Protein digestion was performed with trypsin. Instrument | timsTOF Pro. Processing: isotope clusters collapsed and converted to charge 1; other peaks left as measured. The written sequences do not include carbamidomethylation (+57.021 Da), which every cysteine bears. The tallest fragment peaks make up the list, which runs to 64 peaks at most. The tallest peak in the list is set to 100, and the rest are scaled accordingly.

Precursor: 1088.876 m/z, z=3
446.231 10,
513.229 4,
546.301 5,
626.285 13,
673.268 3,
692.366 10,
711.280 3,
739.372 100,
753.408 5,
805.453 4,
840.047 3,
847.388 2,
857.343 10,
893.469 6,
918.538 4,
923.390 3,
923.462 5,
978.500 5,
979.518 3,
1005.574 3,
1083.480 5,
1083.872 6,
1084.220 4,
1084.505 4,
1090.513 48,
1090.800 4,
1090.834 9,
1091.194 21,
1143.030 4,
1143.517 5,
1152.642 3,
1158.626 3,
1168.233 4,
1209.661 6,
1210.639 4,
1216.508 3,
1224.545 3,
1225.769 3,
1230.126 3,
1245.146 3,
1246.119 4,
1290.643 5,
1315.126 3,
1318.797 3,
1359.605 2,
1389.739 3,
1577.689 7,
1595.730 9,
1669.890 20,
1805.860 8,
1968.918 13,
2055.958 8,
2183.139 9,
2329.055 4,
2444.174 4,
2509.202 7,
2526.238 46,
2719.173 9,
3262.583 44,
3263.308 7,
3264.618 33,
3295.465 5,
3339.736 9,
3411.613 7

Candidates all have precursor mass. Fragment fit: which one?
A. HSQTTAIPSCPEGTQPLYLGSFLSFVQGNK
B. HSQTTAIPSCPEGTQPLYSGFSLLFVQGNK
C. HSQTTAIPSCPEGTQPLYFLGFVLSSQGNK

Answer: B
Ion matches (b and y): 12 for A, 18 for B and 12 for C.

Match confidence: 99%
Marked peaks: 446.231 y4, 692.366 y6, 805.453 y7, 918.538 y8, 1005.574 y9, 1152.642 y10, 1209.661 y11, 1669.890 y15, 978.500 y18++, 2526.238 y23, 626.285 b6, 739.372 b7, 923.462 b9, 1083.480 b10, 1595.730 b15, 1805.860 b17, 1968.918 b18, 2055.958 b19, 2509.202 y23-NH3, 1577.689 b15-H2O, 2329.055 b22-H2O, 513.229 int. PEGTQ